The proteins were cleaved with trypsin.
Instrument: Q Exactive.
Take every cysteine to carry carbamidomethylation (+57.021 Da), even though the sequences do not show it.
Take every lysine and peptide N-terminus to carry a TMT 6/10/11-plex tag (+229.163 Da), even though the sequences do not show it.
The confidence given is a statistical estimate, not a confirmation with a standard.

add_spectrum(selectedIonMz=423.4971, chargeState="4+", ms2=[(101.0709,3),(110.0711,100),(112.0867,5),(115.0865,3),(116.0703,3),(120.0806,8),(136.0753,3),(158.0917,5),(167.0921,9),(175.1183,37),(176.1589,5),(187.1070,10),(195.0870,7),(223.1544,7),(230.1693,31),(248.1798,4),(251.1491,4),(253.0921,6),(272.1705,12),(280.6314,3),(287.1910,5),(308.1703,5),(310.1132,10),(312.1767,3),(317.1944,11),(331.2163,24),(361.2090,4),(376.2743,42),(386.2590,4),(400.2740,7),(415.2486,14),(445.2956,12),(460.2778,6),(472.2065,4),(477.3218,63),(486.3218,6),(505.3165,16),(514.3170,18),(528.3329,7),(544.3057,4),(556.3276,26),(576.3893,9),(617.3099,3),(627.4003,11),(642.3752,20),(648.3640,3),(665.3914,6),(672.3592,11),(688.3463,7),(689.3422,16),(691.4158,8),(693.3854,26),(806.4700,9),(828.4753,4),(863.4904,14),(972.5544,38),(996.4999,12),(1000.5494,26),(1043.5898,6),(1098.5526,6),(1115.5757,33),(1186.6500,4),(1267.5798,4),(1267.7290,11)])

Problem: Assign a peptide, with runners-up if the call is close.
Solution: {"TPQHIGHDVTK": 0.99}

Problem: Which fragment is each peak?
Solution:
376.2743: y1+
477.3218: y2+
576.3893: y3+
691.4158: y4+
828.4753: y5+
331.2163: b1+
556.3276: b3+
693.3854: b4+
806.4700: b5+
863.4904: b6+
1000.5494: b7+
1115.5757: b8+
672.3592: y10-NH3++
1098.5526: b8-NH3+
400.2740: a2+
528.3329: a3+
665.3914: a4+
972.5544: a7+
167.0921: GH-CO internal
195.0870: GH internal
223.1544: HI-CO internal
251.1491: HI internal
253.0921: HD internal
308.1703: HIG internal
310.1132: GHD internal
101.0709: immonium Q
110.0711: immonium H
230.1693: whole tag

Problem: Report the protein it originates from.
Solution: Arginine kinase (NEMVEDRAFT_v1g215592, A7SPV6), residues 24 to 34.

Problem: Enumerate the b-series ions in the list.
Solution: b1, b3, b4, b5, b6, b7 and b8.

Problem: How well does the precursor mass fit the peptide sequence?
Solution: The m/z calculates to 423.4965, so the error is +1.5 ppm.

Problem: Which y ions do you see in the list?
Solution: y1, y2, y3, y4 and y5.